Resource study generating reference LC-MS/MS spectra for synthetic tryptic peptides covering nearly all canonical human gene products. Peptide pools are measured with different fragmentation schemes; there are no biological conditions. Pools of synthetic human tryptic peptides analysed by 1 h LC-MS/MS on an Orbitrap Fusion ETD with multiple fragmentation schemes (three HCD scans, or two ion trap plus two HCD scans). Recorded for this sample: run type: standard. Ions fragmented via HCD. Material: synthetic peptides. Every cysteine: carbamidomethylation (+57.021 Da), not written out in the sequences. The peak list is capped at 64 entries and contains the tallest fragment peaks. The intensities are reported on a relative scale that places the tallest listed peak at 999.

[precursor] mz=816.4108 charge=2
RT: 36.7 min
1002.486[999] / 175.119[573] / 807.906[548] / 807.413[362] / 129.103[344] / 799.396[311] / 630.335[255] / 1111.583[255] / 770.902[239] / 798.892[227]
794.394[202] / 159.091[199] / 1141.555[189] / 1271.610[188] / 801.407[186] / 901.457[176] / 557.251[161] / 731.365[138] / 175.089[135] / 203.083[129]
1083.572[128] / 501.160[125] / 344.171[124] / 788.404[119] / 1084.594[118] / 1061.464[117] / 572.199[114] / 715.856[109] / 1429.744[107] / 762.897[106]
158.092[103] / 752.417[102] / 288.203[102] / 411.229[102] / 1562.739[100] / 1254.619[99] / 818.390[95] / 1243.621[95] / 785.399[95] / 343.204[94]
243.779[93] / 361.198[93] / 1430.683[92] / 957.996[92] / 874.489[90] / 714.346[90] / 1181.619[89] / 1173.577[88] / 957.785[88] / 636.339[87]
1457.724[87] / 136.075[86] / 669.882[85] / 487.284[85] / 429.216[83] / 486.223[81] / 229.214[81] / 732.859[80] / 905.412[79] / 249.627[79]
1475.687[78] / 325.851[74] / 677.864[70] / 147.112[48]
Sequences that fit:
#1 AMGTLRPSSPLCWR (99%)
PTMs: only the fixed ones | Calculated mass: 1630.8072 Da | Mass error: -0.1 ppm | Intensity explained: 54% | Bond coverage: 8 of 13 | Observed mass: 1630.807 Da
Peak labels: 158.092 = y1-NH3, 159.091 = immonium W, 175.089 = a2, 175.119 = y1, 203.083 = b2, 344.171 = y2-NH3, 361.198 = y2, 557.251 = internal PLCW, 630.335 = b6, 636.339 = y10(2+), 677.864 = y11-H2O(2+), 714.346 = y5-NH3, 731.365 = y5, 807.413 = p-H2O(2+), 807.906 = p-NH3(2+), 818.390 = y6, 901.457 = b9, 1002.486 = y8, 1111.583 = b11, 1141.555 = y9-NH3, 1243.621 = a12, 1254.619 = b12-NH3, 1271.610 = b12, 1429.744 = y12, 1457.724 = b13